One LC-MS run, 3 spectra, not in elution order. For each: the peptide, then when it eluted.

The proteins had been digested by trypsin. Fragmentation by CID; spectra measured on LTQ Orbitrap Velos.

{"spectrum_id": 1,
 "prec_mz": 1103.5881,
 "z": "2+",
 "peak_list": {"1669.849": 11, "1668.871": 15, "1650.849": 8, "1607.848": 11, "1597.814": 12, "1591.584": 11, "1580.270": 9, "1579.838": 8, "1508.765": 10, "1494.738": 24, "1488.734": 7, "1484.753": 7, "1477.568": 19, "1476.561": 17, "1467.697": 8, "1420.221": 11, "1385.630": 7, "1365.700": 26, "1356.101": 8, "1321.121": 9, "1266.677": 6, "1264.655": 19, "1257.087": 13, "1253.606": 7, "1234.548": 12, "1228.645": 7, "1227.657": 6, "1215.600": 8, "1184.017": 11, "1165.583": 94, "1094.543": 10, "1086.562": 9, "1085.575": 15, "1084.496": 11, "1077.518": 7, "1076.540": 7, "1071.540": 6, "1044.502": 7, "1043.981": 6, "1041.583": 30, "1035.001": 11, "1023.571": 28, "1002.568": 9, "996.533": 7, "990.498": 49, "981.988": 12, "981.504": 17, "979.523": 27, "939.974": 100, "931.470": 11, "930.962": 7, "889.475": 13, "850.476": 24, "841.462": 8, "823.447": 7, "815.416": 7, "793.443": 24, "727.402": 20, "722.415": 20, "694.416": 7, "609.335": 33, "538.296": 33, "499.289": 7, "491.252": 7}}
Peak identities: 538.296 is y4, 609.335 is y5, 722.415 is y6, 850.476 is y7, 979.523 is y8, 1094.543 is y9, 1165.583 is y10, 1264.655 is y11, 1365.700 is y12, 1494.738 is y13, 1607.848 is y14, 939.974 is y17 2+, 990.498 is y18 2+, 841.462 is b8, 1041.583 is b10, 1227.657 is b12, 1484.753 is b14, 1597.814 is b15, 1668.871 is b16, 1076.540 is y9-H2O, 1077.518 is y9-NH3, 930.962 is y17-H2O 2+, 931.470 is y17-NH3 2+, 981.504 is y18-H2O 2+, 981.988 is y18-NH3 2+, 694.416 is b7-H2O, 823.447 is b8-H2O, 1023.571 is b10-H2O, 1467.697 is b14-NH3, 1579.838 is b15-H2O, 1650.849 is b16-H2O
Rank 1: ILTPSSLETVADEQIASLYR - 90%
Retention time: 101.4 min

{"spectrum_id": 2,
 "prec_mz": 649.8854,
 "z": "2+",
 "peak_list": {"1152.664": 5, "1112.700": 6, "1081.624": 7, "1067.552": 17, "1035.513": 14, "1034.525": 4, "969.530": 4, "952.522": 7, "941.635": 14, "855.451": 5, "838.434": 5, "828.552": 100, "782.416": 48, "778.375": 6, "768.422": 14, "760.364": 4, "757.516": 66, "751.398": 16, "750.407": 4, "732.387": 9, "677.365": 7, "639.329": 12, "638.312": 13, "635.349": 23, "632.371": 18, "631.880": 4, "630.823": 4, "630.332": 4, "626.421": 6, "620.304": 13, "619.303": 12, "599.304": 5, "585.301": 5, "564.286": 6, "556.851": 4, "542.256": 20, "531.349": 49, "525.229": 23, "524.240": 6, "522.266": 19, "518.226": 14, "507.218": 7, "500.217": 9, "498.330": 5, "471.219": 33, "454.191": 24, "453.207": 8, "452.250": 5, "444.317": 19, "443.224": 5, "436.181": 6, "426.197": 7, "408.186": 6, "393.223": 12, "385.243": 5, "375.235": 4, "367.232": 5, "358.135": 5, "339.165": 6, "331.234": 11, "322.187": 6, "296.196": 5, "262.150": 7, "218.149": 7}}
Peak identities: 218.149 is y2, 331.234 is y3, 444.317 is y4, 531.349 is y5, 757.516 is y7, 828.552 is y8, 941.635 is y9, 1112.700 is y11, 556.851 is y11 2+, 358.135 is b4, 471.219 is b5, 542.256 is b6, 768.422 is b8, 855.451 is b9, 1081.624 is b11, 1152.664 is b12, 626.421 is y6-H2O, 453.207 is b5-H2O, 454.191 is b5-NH3, 524.240 is b6-H2O, 525.229 is b6-NH3, 638.312 is b7-NH3, 750.407 is b8-H2O, 751.398 is b8-NH3, 838.434 is b9-NH3, 443.224 is a5, 385.243 is internal-AILS
Rank 1: AN[Deamidated]GNLAILSLLAK - 98%
Retention time: 93.2 min

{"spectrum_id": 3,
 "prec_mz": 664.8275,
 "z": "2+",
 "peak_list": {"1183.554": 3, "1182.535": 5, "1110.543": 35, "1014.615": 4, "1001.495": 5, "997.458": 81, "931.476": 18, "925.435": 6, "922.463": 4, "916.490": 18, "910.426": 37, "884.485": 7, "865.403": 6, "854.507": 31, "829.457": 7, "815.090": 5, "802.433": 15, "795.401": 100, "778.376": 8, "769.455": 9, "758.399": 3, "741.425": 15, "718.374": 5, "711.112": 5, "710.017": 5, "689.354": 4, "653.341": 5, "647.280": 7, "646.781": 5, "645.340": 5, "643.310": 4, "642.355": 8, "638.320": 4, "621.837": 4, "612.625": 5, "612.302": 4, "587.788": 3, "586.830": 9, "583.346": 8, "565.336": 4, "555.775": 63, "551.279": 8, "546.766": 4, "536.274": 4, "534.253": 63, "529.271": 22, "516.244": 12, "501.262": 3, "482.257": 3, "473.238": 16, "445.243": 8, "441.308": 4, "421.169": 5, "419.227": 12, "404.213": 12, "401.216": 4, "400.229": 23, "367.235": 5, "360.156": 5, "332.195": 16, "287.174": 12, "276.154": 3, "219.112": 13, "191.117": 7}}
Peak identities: 276.154 is y2, 404.213 is y4, 551.279 is y5, 795.401 is y7, 910.426 is y8, 997.458 is y9, 1110.543 is y10, 555.775 is y10 2+, 219.112 is b2, 332.195 is b3, 419.227 is b4, 534.253 is b5, 778.376 is b7, 925.435 is b8, 1182.535 is b11, 546.766 is y10-H2O 2+, 401.216 is b4-H2O, 516.244 is b5-H2O, 191.117 is a2, 360.156 is internal-N[Deamidated]PF
Rank 1: FAISN[Deamidated]PFFGAEK - 99%
Retention time: 82.9 min